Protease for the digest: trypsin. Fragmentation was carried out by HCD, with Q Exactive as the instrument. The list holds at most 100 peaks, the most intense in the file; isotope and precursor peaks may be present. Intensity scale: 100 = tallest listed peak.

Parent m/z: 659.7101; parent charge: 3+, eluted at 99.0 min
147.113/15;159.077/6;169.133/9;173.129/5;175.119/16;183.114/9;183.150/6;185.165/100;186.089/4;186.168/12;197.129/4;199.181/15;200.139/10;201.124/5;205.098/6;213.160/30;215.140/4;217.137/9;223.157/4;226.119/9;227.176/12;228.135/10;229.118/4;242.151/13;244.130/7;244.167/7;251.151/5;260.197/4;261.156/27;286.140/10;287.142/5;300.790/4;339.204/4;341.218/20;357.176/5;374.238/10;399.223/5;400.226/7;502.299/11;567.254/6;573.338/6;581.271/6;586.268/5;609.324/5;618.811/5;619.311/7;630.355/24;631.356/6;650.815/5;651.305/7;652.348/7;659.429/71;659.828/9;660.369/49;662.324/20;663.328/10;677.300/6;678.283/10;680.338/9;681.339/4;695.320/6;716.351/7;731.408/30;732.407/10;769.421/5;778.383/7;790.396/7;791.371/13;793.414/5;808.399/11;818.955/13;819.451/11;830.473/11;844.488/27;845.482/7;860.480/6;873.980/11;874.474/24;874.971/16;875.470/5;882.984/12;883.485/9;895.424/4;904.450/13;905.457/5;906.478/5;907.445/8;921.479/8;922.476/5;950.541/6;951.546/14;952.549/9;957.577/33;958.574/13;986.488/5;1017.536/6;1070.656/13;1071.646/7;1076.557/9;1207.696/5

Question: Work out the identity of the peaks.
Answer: y(1) +K (147.113), y(2) +N (261.156), y(3) +L (374.238), y(5) +GA (502.299), y(6) +A (573.338), y(7) +G (630.355), y(8) +T (731.408), y(9) +L (844.488), y(10) +I (957.577), y(11) +I (1070.656), y(15)(2+) (769.421), y(16)(2+) +V (818.955), y(17)(2+) +Q (882.984), b(2) +VI (213.160), b(3) +Q (341.218), y(2)-NH3 (244.130), y(17)-H2O(2+) (873.980), y(17)-NH3(2+) (874.474), a(2) (185.165), internal-TG (159.077), internal-GAG (186.089), internal-LT-H2O (197.129), internal-II-CO (199.181), internal-QV-CO (200.139), internal-VE-CO (201.124), internal-LT (215.140), internal-HI-CO (223.157), internal-II (227.176), internal-QV (228.135), internal-VE (229.118), internal-IQ (242.151), internal-HI (251.151), internal-QVE (357.176), a(2) M+1 (186.168), y(7) M+1 (631.356), y(8) M+1 (732.407), y(16)(2+) M+1 (819.451), y(17)-NH3(2+) M+1 (874.971), y(17)-NH3(2+) M+2 (875.470), y(17)(2+) M+1 (883.485), y(10) M+1 (958.574)

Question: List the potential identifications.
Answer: VIQVENSHIILTGAGALNK
Confidence: high
Competing matches: none

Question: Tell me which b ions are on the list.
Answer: b2 and b3.

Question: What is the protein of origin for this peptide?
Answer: acetyl-CoA carboxylase (Acacb, A0A0G2K1F2), residues 1974 to 1992 (not unique: other genes encoding it, 1).

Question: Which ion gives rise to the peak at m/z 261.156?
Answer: For m/z 261.156, the assignment is y(2): the last 2 residues (NK), charge 1+.

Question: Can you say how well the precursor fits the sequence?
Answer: m/z (calc) = 659.7091; error = +1.5 ppm.